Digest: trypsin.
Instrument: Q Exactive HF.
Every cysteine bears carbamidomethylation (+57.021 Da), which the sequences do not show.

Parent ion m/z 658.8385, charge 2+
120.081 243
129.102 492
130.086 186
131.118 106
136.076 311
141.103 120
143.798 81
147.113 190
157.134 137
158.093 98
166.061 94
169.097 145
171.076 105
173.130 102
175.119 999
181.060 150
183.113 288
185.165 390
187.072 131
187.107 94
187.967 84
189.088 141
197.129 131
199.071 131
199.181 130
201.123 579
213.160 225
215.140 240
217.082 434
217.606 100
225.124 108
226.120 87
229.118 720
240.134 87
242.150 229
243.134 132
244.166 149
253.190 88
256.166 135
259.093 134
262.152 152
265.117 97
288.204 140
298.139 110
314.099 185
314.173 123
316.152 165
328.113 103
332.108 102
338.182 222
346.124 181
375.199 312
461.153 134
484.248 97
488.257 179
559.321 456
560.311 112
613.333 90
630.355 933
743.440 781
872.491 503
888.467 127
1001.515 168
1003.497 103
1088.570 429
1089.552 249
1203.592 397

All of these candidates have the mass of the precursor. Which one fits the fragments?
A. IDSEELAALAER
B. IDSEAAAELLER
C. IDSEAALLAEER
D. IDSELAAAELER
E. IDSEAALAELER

The answer is A.

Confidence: high
Fragment assignments:
158.093: y1-NH3
175.119: y1
189.088: int SE-CO
199.071: int SE-H2O
201.123: a2
215.140: int EL-CO
217.082: int SE
225.124: int EL-H2O
229.118: b2
243.134: int EL
256.166: int LAA
259.093: int EE
298.139: b3-H2O
314.099: int DSE-H2O
314.173: int ELA
316.152: b3
328.113: int SEE-H2O
332.108: int DSE
346.124: int SEE
375.199: y3
461.153: int DSEE
559.321: y5
613.333: y6-NH3
630.355: y6
743.440: y7
872.491: y8
1001.515: y9
1088.570: y10
1203.592: y11